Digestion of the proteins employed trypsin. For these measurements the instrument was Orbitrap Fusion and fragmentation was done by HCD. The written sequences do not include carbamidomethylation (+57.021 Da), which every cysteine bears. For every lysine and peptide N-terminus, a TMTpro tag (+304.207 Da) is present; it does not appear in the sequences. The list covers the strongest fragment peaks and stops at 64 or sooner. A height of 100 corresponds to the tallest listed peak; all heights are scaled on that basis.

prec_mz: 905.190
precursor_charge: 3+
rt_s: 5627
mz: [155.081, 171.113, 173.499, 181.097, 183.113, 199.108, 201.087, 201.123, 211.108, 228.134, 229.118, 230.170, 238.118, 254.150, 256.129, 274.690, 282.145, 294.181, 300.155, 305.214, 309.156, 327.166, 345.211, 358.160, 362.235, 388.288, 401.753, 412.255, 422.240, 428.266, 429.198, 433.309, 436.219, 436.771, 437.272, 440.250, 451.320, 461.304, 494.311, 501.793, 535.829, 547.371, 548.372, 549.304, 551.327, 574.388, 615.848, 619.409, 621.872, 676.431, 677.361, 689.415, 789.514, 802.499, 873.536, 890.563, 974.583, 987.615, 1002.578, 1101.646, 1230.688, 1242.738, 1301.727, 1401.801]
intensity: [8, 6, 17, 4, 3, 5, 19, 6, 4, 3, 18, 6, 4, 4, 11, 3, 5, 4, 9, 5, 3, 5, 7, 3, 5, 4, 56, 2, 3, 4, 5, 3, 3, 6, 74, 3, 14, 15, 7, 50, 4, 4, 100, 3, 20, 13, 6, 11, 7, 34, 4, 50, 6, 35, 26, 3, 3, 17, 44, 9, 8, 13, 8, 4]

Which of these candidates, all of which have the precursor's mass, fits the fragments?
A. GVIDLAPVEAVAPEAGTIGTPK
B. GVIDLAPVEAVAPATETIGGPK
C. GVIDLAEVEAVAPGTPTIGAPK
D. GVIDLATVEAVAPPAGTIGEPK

Candidate C.

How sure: 0.99
Fragment assignments: 155.08: internal PG, 171.11: internal AV, 181.10: internal TP-H2O, 199.11: internal TP, 201.09: internal AE, 201.12: internal ID-CO, 229.12: internal ID, 238.12: internal PGT-H2O, 256.13: internal PGT, 274.69: y2²⁺, 300.16: internal DLA, 305.21: intact tag, 327.17: internal APGT, 358.16: internal EVE, 362.24: b1, 429.20: internal DLAE, 433.31: a2, 437.27: y6-NH3²⁺, 440.25: internal PTIGA, 451.32: y1, 461.30: b2, 494.31: y7²⁺, 535.83: y8-H2O²⁺, 548.37: y2, 574.39: b3, 619.41: y3, 621.87: y10²⁺, 676.43: y4, 689.42: b4, 789.51: y5, 802.50: b5, 873.54: b6, 890.56: y6, 974.58: a7, 987.62: y7, 1002.58: b7, 1101.65: b8, 1230.69: b9, 1242.74: y10, 1301.73: b10